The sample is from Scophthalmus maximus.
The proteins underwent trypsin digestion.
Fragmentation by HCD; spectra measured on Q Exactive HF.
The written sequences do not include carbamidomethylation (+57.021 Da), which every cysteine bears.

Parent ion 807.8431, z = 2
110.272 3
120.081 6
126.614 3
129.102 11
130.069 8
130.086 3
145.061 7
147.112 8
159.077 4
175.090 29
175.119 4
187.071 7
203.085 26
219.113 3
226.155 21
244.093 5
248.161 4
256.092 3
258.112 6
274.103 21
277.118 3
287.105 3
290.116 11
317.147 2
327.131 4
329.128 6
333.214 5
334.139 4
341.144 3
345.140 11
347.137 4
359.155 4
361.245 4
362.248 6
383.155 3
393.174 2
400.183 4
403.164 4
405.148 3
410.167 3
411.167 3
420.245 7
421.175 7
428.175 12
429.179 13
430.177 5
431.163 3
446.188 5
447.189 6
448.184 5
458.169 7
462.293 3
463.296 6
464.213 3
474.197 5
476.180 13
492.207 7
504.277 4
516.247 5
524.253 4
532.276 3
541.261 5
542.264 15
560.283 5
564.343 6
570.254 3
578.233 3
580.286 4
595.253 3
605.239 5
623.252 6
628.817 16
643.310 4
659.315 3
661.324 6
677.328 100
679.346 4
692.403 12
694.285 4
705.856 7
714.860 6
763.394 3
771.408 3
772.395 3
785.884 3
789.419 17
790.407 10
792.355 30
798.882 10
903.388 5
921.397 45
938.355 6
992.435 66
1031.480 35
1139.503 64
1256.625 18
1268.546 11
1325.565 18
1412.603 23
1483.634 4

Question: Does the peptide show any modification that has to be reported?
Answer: No, none to report.

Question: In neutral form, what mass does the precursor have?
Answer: The value is 1613.672 Da, the product of (m/z − 1.00728) and 2.

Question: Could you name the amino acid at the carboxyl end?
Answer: The residue is lysine (K).

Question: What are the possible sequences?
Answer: MASGEFAEDPCSSVK
Probability correct: 0.99

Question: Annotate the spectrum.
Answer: y1 at 147.112, y3 at 333.214, y4 at 420.245, y6 at 677.328, y7 at 792.355, y8 at 921.397, y9 at 992.435, y10 at 1139.503, y10^2+ at 570.254, y11 at 1268.546, y12 at 1325.565, y13 at 1412.603, y14 at 1483.634, b2 at 203.085, b3 at 290.116, b4 at 347.137, b5 at 476.180, b6 at 623.252, b7 at 694.285, b9 at 938.355, y1-H2O at 129.102, y1-NH3 at 130.086, y6-H2O at 659.315, y8-H2O at 903.388, b4-H2O at 329.128, b5-H2O at 458.169, b6-H2O at 605.239, a2 at 175.090, a5 at 448.184, a6 at 595.253, int. SG at 145.061, int. AS at 159.077, int. GE at 187.071, int. FA at 219.113, int. SGE-H2O at 256.092, int. SGE at 274.103, int. EF at 277.118, int. GEF at 334.139, int. ASGE at 345.140, immonium F at 120.081

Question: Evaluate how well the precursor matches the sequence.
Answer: Theoretical m/z 807.8424; mass error +0.9 ppm.

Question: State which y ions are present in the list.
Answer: y1, y3, y4, y6, y7, y8, y9, y10, y11, y12, y13 and y14.

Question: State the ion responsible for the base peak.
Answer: What appears at m/z 677.328 is y6, namely the last 6 residues (PCSSVK), charge 1+.